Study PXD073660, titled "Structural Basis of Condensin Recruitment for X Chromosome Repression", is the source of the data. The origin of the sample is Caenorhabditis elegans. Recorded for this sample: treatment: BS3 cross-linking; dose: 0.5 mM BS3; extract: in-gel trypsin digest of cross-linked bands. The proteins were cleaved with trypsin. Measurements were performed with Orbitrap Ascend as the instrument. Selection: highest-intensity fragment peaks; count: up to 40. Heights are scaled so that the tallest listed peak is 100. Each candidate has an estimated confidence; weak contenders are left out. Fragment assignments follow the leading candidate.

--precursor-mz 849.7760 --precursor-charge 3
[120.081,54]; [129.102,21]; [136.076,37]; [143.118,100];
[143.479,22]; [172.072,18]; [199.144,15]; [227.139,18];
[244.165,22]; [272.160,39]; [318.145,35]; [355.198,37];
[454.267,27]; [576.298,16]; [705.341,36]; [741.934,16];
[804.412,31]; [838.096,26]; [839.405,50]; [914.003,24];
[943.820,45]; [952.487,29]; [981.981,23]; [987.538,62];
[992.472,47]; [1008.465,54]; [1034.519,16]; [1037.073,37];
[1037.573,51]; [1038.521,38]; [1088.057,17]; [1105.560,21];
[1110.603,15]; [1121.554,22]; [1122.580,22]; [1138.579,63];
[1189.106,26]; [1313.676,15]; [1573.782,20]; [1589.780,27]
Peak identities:
mz,ion
576.298,y6
705.341,y7 +E
804.412,y8 +V
1008.465,y10 +GM[Oxidation]
1121.554,y11 +L
1589.780,y15
981.981,y18(2+) +NMK
1038.521,y19(2+) +L
1088.057,y20(2+) +V
1138.579,y21(2+) +T
1189.106,y22(2+) +T
272.160,b2 +[Carbamidomethyl]-IT
1313.676,b11
129.102,y1-18
355.198,b3-18
454.267,b4-18
1037.573,b9-18
143.118,a1
244.165,a2
318.145,int. LGM[Oxidation]
Match: [Carbamidomethyl]-ITTVLNMKPEEILGM[Oxidation]VEEAAGTK (prob. 0.60)